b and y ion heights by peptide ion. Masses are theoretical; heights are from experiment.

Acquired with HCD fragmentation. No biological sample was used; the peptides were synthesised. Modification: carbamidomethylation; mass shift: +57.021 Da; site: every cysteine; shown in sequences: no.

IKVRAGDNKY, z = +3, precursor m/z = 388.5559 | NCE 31
#1 182.081: 0.360 [y1]
#2 242.186: 0.050 [b2]
#3 310.176: 0.130 [y2]
#4 341.255: 0.010 [b3]
#5 370.724: 0.040 [b7²⁺]
#6 412.206: 0.030 [y7²⁺]
#7 424.219: 0.140 [y3]
#8 427.746: 0.050 [b8²⁺]
#9 461.741: 0.670 [y8²⁺]
#10 491.793: 0.020 [b9²⁺]
#11 525.788: 1.000 [y9²⁺]
#12 596.267: 0.050 [y5]
#13 625.414: 0.010 [b6]
#14 667.305: 0.020 [y6]
#15 740.441: 0.070 [b7]
#16 823.406: 0.030 [y7]
#17 854.484: 0.040 [b8]
#18 922.474: 0.020 [y8]

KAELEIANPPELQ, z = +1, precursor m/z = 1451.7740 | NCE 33
#1 147.076: 0.010 [y1]
#2 260.160: 0.010 [y2]
#3 329.182: 0.020 [b3]
#4 442.266: 0.030 [b4]
#5 486.256: 0.070 [y4]
#6 571.309: 0.060 [b5]
#7 583.309: 1.000 [y5]
#8 684.393: 0.090 [b6]
#9 697.352: 0.040 [y6]
#10 755.430: 0.150 [b7]
#11 869.473: 0.210 [b8]
#12 966.525: 0.050 [b9]
#13 1192.621: 0.020 [b11]
#14 1305.705: 0.020 [b12]

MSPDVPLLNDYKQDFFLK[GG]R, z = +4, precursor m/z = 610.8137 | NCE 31
#1 175.119: 0.120 [y1]
#2 219.080: 0.320 [b2]
#3 265.674: 0.040 [y3²⁺]
#4 339.208: 0.070 [y4²⁺]
#5 412.742: 0.050 [y5²⁺]
#6 417.257: 0.250 [y2]
#7 431.159: 0.050 [b4]
#8 529.935: 0.020 [y11³⁺]
#9 530.228: 0.250 [b5]
#10 530.341: 0.490 [y3]
#11 567.630: 0.020 [y12³⁺]
#12 598.333: 0.080 [y8²⁺]
#13 605.325: 0.020 [y13³⁺]
#14 627.281: 0.100 [b6]
#15 637.676: 0.280 [y14³⁺]
#16 670.698: 0.050 [y15³⁺]
#17 677.409: 0.400 [y4]
#18 679.864: 0.300 [y9²⁺]
#19 737.378: 0.220 [y10²⁺]
#20 740.365: 0.130 [b7]
#21 741.392: 0.230 [y17³⁺]
#22 770.402: 0.020 [y18³⁺]
#23 794.399: 0.730 [y11²⁺]
#24 808.885: 0.020 [b14²⁺]
#25 824.478: 0.150 [y5]
#26 850.941: 0.390 [y12²⁺]
#27 853.449: 0.020 [b8]
#28 907.483: 0.130 [y13²⁺]
#29 939.505: 0.140 [y6]
#30 956.010: 1.000 [y14²⁺]
#31 1005.544: 0.080 [y15²⁺]
#32 1063.057: 0.060 [y16²⁺]
#33 1067.563: 0.170 [y7]
#34 1195.658: 0.040 [y8]
#35 1358.722: 0.020 [y9]